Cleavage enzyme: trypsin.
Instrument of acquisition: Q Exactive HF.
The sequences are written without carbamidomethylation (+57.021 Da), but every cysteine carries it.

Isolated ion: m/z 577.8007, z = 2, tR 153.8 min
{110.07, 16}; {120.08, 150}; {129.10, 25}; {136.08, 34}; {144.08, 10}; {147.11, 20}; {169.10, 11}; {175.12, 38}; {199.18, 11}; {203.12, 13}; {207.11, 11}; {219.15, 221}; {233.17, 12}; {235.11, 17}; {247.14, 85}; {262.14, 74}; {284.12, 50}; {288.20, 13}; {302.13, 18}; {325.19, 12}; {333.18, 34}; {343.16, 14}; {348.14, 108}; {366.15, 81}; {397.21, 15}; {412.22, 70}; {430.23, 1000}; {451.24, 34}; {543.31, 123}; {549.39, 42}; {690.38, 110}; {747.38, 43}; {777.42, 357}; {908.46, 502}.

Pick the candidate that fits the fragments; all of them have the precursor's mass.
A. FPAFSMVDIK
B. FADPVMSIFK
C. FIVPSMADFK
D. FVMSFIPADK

Answer: D
Count the b and y ions that match: 1 for A, 1 for B, 1 for C and 9 for D.

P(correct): 99%
Annotation: 120.08 Imm-F | 129.10 y1-H2O+ | 147.11 y1+ | 169.10 internal-PA | 207.11 internal-SF-CO | 219.15 a2+ | 235.11 internal-SF | 247.14 b2+ | 262.14 y2+ | 284.12 internal-PAD | 333.18 y3+ | 348.14 internal-MSF-H2O | 366.15 internal-MSF | 397.21 internal-IPAD | 412.22 y4-H2O+ | 430.23 y4+ | 543.31 y5+ | 690.38 y6+ | 777.42 y7+ | 908.46 y8+